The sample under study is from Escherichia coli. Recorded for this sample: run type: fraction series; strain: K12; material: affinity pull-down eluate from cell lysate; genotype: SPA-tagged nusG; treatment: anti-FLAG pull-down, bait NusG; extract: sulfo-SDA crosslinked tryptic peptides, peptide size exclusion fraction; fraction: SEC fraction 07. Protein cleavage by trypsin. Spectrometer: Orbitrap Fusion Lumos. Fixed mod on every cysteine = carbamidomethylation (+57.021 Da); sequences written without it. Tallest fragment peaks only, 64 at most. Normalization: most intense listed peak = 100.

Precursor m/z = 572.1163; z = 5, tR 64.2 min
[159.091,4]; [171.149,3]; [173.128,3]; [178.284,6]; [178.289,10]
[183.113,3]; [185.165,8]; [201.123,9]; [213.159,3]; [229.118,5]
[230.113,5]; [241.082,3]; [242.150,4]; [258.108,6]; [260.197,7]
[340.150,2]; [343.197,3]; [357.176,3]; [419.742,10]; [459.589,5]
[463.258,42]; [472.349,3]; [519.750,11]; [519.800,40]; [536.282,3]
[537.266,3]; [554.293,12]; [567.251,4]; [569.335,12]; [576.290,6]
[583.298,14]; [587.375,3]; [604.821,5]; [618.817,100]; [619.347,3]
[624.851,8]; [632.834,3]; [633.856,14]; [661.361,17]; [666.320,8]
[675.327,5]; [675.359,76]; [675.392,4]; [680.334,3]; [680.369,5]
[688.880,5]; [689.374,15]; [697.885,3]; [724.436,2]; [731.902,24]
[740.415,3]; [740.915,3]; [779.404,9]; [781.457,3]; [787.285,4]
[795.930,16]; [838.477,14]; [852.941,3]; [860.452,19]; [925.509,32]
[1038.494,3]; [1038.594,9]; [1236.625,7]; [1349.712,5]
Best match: VVWHNRPFEAIIQEVISGGHDLVLK - 99%
PTMs: none | Chemical formula: C132H206N36O35 | Precursor error: +0.2 ppm | Intensity explained: 78% | Bond coverage: 14 of 24 | Stretches of unproven order: V1-E9, L22-V23, L24-K25
Ions assigned: imm. W = 159.091; a2 = 171.149; internal IS-CO = 173.128; internal IS-H2O = 183.113; internal VI-CO = 185.165; internal IS = 201.123; internal VI = 213.159; internal EV = 229.118; internal QE-CO = 230.113; y6 3+ = 242.150; internal QE = 258.108; y2 = 260.197; internal QEV = 357.176; y8 2+ = 419.742; y9 2+ = 463.258; y4 = 472.349; y10 2+ = 519.800; y11 2+ = 569.335; b9 2+ = 583.298; y5 = 587.375; b10 2+ = 618.817; y12-H2O 2+ = 624.851; y12 2+ = 633.856; b11 2+ = 675.359; y13-H2O 2+ = 688.880; y13-NH3 2+ = 689.374; y13 2+ = 697.885; y6 = 724.436; b12 2+ = 731.902; y7 = 781.457; b13 2+ = 795.930; y8 = 838.477; b14 2+ = 860.452; y9 = 925.509; y10 = 1038.594; b10 = 1236.625; b11 = 1349.712